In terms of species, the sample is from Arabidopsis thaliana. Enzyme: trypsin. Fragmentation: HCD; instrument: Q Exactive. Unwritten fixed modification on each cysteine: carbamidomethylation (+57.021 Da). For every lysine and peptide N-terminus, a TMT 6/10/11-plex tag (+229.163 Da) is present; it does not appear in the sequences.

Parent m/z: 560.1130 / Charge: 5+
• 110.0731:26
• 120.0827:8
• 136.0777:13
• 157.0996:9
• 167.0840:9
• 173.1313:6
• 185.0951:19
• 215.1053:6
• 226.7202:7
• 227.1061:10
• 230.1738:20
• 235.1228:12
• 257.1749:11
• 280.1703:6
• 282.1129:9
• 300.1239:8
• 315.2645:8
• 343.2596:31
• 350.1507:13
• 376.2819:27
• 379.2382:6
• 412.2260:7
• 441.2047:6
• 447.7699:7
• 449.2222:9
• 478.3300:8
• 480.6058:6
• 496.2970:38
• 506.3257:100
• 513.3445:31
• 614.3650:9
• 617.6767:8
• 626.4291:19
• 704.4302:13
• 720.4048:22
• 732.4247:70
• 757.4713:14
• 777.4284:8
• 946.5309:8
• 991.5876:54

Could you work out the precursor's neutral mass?
M = (m/z − 1.00728) × 5 = 2795.529 Da.

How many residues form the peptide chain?
20 amino acid residues.

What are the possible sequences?
LYPEVDPSLNPDHVPHMLHK - 99%

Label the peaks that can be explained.
b2: 506.3257
b4: 732.4247
y6: 991.5876
y6++: 496.2970
y2: 513.3445
b1: 343.2596
y1: 376.2819
imm(H): 110.0731
y10++: 720.4048
cleaved tag: 230.1738
PS internal: 185.0951
y3: 626.4291
y4: 757.4713
imm(Y): 136.0777
a4: 704.4302
PDH internal: 350.1507
PH internal: 235.1228
y2++: 257.1749
PE internal: 227.1061
y8++: 614.3650
PS-H2O internal: 167.0840
PS-CO internal: 157.0996
PDHV internal: 449.2222
DPS-H2O internal: 282.1129
y14+++: 617.6767
y11++: 777.4284
a2: 478.3300
DPS internal: 300.1239
b6: 946.5309
a1: 315.2645
PSLN internal: 412.2260
y5++: 447.7699
VD internal: 215.1053
y4++: 379.2382
PEVD internal: 441.2047
y10+++: 480.6058

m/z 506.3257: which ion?
The annotation at m/z 506.3257 is b2, which stands for the first 2 residues (LY), charge 1+.

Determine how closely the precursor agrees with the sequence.
We calculate m/z 560.1040, so the error is +16.1 ppm.

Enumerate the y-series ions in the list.
y1, y2, y3, y4, y5, y6, y8, y10, y11 and y14.

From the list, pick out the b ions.
b1, b2, b4 and b6.